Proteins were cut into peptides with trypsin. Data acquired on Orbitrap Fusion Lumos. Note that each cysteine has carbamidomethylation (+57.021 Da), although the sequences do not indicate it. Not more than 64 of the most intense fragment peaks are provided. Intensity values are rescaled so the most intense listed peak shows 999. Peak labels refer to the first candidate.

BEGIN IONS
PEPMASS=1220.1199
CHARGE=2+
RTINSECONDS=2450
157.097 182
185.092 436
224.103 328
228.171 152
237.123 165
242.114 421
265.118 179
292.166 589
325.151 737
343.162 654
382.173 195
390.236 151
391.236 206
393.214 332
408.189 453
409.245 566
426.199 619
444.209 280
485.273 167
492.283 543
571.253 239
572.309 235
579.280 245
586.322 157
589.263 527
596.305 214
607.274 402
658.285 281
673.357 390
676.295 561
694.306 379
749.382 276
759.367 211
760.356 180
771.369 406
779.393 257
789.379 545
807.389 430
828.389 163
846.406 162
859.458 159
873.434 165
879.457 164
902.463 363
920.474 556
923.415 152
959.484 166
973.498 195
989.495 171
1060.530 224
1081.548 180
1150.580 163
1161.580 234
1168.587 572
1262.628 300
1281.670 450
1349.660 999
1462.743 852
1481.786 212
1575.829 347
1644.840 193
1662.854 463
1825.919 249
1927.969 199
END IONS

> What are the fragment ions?
409.245 y3+ +KVY | 572.309 y4+ +Y | 673.357 y5+ +T | 859.458 y7+ +SV | 973.498 y8+ +N | 1060.530 y9+ +S | 1161.580 y10+ +T | 1262.628 y11+ +T | 1349.660 y12+ +S | 1462.743 y13+ +I | 1575.829 y14+ +I | 1662.854 y15+ +S | 1825.919 y16+ +Y | 391.236 y3-H2O+ | 1644.840 y15-H2O+ | 596.305 b7-H2O+ | 759.367 b8-H2O+ | 846.406 b9-H2O+ | 959.484 b10-H2O+ | 224.103 int(PSG-H2O) | 242.114 int(PSG) | 343.162 int(PSGT) | 393.214 int(TYK) | 444.209 int(PSGTT) | 492.283 int(VTYK) | 607.274 int(PSGTTY)

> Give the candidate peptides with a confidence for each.
GLPSGTTYSIISTTSNSVTYKVY
Confidence: 0.99